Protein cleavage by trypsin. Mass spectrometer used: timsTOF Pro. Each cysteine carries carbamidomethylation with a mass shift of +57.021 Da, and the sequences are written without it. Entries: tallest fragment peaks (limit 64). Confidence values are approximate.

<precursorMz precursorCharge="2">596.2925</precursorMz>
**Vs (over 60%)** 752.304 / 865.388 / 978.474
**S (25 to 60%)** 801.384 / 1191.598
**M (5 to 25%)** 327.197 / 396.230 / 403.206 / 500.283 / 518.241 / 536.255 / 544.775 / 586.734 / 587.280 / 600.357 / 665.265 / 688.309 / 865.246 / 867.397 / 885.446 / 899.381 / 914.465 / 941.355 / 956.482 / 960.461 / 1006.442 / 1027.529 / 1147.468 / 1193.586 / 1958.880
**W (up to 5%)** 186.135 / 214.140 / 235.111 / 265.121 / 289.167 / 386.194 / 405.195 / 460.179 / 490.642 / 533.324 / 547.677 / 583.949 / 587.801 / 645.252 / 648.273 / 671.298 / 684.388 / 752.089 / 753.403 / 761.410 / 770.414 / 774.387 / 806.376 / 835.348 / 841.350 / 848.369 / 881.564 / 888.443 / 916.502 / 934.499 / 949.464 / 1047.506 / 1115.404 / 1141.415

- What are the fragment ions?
  289.167 -> y2 +NR, 403.206 -> y3 +N, 518.241 -> y4 +D, 665.265 -> y5 +M(ox), 752.304 -> y6 +S, 865.388 -> y7 +L, 978.474 -> y8 +I, 327.197 -> b3 +NVI, 688.309 -> y6-CH4SO, 801.384 -> y7-CH4SO, 848.369 -> y7-NH3, 960.461 -> y8-H2O, 587.280 -> p-H2O(2+)

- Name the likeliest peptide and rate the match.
  NVILSM(ox)DNNR
Assignment confidence: secure

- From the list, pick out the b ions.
  b3.